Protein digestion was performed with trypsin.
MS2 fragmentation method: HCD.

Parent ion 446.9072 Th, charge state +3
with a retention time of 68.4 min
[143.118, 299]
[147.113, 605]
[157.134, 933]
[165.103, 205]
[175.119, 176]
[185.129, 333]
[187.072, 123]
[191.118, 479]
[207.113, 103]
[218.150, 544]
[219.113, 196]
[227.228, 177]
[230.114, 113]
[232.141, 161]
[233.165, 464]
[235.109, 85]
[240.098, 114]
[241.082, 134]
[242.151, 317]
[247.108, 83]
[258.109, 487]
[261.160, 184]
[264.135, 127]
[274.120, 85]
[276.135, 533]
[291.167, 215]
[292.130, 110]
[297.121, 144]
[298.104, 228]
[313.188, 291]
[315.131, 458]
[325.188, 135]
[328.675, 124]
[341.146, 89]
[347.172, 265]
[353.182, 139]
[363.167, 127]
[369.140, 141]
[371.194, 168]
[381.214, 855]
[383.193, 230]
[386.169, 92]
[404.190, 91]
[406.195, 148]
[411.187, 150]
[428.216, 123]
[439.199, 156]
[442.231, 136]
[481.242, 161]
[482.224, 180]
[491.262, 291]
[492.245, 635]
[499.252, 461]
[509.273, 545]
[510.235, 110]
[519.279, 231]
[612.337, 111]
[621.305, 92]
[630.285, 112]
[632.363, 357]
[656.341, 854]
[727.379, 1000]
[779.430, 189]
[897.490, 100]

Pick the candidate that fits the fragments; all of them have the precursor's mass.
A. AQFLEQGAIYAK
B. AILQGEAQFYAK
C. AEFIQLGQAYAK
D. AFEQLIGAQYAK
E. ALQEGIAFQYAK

Option E.

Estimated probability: 99%
Peak annotations: 147.113: y1, 157.134: a2, 185.129: b2, 187.072: int(EG), 191.118: int(AF-CO), 207.113: int(YA-CO), 218.150: y2, 219.113: int(AF), 230.114: int(QE-CO), 235.109: int(YA), 240.098: int(QE-H2O), 242.151: int(LQ), 258.109: int(QE), 264.135: int(QY-CO), 276.135: int(FQ), 292.130: int(QY), 297.121: int(QEG-H2O), 313.188: b3, 315.131: int(QEG), 328.675: y5²⁺, 347.172: int(AFQ), 353.182: int(LQE-H2O), 363.167: int(QYA), 371.194: int(LQE), 381.214: y3, 428.216: int(LQEG), 439.199: int(FQY), 442.231: b4, 481.242: b5-H2O, 482.224: b5-NH3, 491.262: y4-H2O, 492.245: y4-NH3, 499.252: b5, 509.273: y4, 510.235: int(AFQY), 612.337: b6, 656.341: y5, 727.379: y6, 897.490: y8